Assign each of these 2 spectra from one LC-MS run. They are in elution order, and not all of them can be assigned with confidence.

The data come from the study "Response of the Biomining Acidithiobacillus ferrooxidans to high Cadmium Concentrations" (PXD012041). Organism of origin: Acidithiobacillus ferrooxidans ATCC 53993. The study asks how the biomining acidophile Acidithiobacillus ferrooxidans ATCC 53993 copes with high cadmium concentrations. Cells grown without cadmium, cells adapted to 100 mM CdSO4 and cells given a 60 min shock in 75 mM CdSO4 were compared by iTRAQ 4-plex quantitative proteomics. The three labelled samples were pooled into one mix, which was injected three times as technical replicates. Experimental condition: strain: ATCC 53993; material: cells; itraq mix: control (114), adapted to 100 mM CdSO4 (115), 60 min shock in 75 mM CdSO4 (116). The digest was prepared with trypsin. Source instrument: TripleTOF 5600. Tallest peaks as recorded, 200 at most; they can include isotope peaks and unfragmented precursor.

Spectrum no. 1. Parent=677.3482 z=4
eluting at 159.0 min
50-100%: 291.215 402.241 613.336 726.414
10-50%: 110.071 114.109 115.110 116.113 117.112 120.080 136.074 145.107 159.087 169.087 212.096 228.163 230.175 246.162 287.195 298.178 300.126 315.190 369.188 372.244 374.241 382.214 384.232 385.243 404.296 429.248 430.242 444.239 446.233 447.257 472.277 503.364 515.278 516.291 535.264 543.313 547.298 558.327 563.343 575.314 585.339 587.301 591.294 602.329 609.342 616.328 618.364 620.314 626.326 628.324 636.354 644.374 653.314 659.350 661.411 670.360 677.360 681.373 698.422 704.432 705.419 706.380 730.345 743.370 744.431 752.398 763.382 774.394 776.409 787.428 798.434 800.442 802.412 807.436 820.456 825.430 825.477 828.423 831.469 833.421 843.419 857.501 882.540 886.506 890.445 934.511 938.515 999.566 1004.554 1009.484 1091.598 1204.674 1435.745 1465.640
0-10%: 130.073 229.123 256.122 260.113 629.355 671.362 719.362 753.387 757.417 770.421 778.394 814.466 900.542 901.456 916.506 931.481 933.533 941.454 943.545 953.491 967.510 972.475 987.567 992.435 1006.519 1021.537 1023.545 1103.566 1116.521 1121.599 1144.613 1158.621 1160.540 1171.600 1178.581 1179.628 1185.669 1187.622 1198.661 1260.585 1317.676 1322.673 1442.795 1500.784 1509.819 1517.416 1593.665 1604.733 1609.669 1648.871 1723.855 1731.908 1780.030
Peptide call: (itraq4)-AIGGGLSSVGGGSSTIK(itraq4)YTTTSSSSR (outside chance, 30%); or (itraq4)-HGVAPARWTMDNIAHM(ox)RGQLQR via the M+1 peak (outside chance, 5%)
More than one sequence is compatible with the scan.
Neutral mass: 2705.364 Da
Peak annotations (best match): 114.11 = reporter ion; 115.11 = reporter ion; 116.11 = reporter ion; 117.11 = reporter ion; 136.07 = imm. Y; 677.36 = precursor(4+); 774.39 = y23(3+); 787.43 = b8; 825.43 = y14(2+); 886.51 = b9; 943.55 = b10; 1144.61 = b13; 1179.63 = b23(2+)

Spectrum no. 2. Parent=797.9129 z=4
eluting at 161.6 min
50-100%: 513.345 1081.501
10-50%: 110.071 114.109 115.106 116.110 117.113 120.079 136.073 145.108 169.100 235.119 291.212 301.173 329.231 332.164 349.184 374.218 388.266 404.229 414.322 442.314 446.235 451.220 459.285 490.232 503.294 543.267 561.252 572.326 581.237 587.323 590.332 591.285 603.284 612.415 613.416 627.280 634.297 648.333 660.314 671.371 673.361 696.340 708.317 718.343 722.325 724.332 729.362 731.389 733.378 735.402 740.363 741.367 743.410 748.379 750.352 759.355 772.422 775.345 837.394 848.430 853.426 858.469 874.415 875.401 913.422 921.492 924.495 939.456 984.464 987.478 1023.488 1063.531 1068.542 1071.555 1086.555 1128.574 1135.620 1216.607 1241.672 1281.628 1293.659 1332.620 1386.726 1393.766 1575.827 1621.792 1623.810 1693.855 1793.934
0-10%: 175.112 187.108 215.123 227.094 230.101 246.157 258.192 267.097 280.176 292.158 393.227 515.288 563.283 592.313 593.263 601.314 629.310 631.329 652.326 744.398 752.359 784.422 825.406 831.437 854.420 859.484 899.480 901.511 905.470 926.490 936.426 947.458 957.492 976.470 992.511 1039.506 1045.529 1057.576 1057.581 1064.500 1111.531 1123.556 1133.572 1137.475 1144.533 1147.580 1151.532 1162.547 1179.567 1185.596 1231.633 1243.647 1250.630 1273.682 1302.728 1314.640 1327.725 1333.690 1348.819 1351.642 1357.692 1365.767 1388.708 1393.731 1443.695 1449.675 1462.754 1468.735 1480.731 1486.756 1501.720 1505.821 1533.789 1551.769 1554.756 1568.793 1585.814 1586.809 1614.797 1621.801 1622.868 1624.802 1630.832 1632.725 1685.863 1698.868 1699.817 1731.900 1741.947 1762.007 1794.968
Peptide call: (itraq4)-TAEDYLGEK(itraq4)VTEAVITVPAYFNDAQR (secure, 99%)
Error: -1.8 ppm; Backbone bonds with an ion: 16 of 25; Source protein: Chaperone protein DnaK (dnaK, B5ENA3); Neutral mass: 3187.622 Da
Peak annotations: 114.11 = reporter ion; 115.11 = reporter ion; 116.11 = reporter ion; 117.11 = reporter ion; 120.08 = imm. F; 136.07 = imm. Y; 145.11 = whole tag; 246.16 = b1; 374.22 = y3; 446.24 = b3; 603.28 = y5; 648.33 = b9(2+); 724.33 = b5; 750.35 = y6; 837.39 = b6; 848.43 = b13(2+); 913.42 = y7; 984.46 = y8; 1023.49 = b8; 1064.50 = y9-17; 1081.50 = y9; 1162.55 = y10-18; 1281.63 = y11; 1293.66 = b21(2+); 1693.86 = y15; 1794.97 = b14